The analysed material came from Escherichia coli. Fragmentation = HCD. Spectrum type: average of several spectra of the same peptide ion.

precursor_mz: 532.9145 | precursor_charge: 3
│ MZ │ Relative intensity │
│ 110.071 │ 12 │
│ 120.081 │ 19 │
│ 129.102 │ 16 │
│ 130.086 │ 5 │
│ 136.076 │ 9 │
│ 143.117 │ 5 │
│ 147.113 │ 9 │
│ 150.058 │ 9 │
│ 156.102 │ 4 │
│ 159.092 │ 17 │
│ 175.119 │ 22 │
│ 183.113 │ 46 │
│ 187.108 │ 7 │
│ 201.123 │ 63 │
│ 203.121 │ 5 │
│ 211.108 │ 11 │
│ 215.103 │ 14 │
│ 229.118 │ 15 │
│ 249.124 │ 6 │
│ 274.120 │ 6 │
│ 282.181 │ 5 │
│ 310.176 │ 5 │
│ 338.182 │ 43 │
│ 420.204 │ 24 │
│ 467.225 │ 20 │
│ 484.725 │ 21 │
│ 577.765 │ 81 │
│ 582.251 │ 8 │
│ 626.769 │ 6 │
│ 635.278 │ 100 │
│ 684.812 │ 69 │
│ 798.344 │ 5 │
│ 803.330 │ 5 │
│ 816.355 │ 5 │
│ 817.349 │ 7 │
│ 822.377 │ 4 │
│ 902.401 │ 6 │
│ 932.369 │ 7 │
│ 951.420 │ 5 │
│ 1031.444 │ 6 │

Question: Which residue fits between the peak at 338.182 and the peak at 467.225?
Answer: A gap of 129.043 fits glutamate (E), residue mass 129.043.

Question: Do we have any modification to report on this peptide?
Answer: Yes, as follows: deamidation on N9.

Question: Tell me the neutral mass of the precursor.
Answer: By the relation M = (m/z − 1.00728) × 3, M is 1595.722 Da.

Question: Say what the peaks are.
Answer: 175.119 y1, 338.182 y2, 467.225 y3, 582.251 y4, 420.204 y6^2, 484.725 y7^2, 577.765 y8^2, 635.278 y9^2, 684.812 y10^2, 229.118 b2, 822.377 y6-NH3, 951.420 y7-NH3, 626.769 y9-NH3^2, 211.108 b2-H2O, 310.176 b3-H2O, 201.123 a2, 187.108 internal-VD-CO, 215.103 internal-VD, 136.076 immonium Y, 159.092 immonium W

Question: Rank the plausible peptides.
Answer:
* EVVDWETRN(deam)EYR, probability 0.99

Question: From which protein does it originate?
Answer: UPF0337 protein YjbJ (yjbJ, P68206), residues 57 to 68.

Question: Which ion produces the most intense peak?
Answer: At m/z 635.278: y9^2, corresponding to the last 9 residues (DWETRNEYR), charge 2+.

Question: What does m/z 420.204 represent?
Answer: m/z 420.204 is identified as y6^2, representing the last 6 residues (TRNEYR), charge 2+.

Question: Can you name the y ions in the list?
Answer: y1, y2, y3, y4, y6, y7, y8, y9 and y10.